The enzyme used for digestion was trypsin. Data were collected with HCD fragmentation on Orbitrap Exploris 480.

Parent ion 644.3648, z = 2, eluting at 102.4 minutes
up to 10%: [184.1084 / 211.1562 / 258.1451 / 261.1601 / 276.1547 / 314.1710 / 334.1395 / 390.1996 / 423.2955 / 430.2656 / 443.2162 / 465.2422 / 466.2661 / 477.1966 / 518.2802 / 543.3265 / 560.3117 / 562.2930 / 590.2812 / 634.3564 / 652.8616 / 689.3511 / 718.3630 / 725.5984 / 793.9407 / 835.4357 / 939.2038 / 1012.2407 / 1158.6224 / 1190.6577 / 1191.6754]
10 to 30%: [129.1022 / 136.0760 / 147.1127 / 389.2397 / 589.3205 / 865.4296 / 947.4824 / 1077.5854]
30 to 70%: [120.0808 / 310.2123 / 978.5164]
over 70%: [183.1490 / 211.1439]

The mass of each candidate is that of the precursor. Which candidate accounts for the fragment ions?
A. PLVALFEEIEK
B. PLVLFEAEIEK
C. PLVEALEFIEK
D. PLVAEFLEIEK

B fits best.

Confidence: very strong
Interpreted peaks: immonium F at 120.0808, y_1-H2O at 129.1022, y_1 at 147.1127, a_2 at 183.1490, b_2 at 211.1439, y_2-H2O at 258.1451, int LF at 261.1601, y_2 at 276.1547, b_3 at 310.2123, int AEI at 314.1710, y_3 at 389.2397, int LFE at 390.1996, b_4 at 423.2955, int EAEI at 443.2162, int FEAE at 477.1966, y_4 at 518.2802, y_5 at 589.3205, y_6 at 718.3630, y_7 at 865.4296, y_8 at 978.5164, y_9 at 1077.5854, y_10 at 1190.6577